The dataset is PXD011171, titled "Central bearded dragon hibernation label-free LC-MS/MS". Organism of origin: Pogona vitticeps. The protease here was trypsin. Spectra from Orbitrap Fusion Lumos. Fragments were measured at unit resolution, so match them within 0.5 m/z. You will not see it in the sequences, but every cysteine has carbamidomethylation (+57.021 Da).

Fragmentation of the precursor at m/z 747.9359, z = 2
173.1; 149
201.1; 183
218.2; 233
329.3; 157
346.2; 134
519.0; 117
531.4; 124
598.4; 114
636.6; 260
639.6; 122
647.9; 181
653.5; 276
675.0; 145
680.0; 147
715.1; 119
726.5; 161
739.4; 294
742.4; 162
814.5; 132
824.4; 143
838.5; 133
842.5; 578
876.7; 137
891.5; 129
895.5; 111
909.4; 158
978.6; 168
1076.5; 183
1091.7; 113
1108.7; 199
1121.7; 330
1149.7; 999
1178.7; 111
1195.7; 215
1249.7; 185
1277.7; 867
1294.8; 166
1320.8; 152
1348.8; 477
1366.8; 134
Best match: SIVSPRTTPPLQAK (prob. 99%)
Theoretical neutral mass: 1493.8566 Da
Mass error: +0.4 ppm
Explained intensity: 71%
Bond coverage: 8 of 13
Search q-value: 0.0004
Species: Pogona vitticeps
Measured neutral mass: 1493.857 Da
Residues whose order the peaks leave open: S1-I2, P5-T8
Explained peaks:
173.1; 149 <a2>
201.1; 183 <b2>
218.2; 233 <y2>
329.3; 157 <y3-17>
346.2; 134 <y3>
519.0; 117 <b10^2+>
531.4; 124 <?>
598.4; 114 <y11^2+>
636.6; 260 <?>
639.6; 122 <?>
647.9; 181 <y12^2+>
653.5; 276 <y6>
675.0; 145 <b13^2+>
680.0; 147 <?>
715.1; 119 <?>
726.5; 161 <?>
739.4; 294 <?>
742.4; 162 <?>
814.5; 132 <a8>
824.4; 143 <?>
838.5; 133 <y8-17>
842.5; 578 <b8>
876.7; 137 <?>
891.5; 129 <?>
895.5; 111 <?>
909.4; 158 <?>
978.6; 168 <?>
1076.5; 183 <?>
1091.7; 113 <y10-17>
1108.7; 199 <y10>
1121.7; 330 <a11>
1149.7; 999 <b11>
1178.7; 111 <y11-17>
1195.7; 215 <y11>
1249.7; 185 <a12>
1277.7; 867 <b12>
1294.8; 166 <y12>
1320.8; 152 <a13>
1348.8; 477 <b13>
1366.8; 134 <?>